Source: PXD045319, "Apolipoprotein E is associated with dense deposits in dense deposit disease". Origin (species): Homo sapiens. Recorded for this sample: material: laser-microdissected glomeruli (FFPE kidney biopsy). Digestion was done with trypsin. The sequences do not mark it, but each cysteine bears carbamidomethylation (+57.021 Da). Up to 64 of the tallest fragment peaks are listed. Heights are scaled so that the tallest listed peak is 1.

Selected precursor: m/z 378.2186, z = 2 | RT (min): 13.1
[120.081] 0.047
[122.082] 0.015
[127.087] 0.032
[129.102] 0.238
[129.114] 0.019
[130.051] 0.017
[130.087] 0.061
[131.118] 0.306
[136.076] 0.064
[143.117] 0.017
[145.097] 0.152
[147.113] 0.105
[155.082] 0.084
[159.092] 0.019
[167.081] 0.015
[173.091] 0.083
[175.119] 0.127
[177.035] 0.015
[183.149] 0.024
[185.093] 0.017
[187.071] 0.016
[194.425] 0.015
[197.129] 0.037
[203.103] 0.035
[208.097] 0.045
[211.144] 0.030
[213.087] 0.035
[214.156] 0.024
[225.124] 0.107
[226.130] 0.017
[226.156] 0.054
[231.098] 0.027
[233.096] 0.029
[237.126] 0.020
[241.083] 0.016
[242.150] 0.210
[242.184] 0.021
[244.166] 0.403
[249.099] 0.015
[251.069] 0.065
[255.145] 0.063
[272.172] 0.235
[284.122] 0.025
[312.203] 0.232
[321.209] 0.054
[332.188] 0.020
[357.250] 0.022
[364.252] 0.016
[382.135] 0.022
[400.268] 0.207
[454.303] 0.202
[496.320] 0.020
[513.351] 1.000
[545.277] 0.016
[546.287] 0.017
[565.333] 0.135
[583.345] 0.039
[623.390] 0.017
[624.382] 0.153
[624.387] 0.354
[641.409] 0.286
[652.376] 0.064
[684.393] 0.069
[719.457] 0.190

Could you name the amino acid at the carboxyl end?
It is lysine (K).

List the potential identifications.
ATEPLPK
Reliability: almost certain

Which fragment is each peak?
- y(1), 147.113
- y(2), 244.166
- y(3), 357.250
- y(4), 454.303
- y(5), 583.345
- y(6), 684.393
- b(2), 173.091
- y(1)-H2O, 129.102
- y(1)-NH3, 130.087
- y(2)-H2O, 226.156
- y(5)-H2O, 565.333
- b(2)-H2O, 155.082
- b(3)-H2O, 284.122
- a(2), 145.097

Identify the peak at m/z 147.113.
The ion at m/z 147.113 is y(1), corresponding to the last residue (K), charge 1+.

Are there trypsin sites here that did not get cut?
No, none.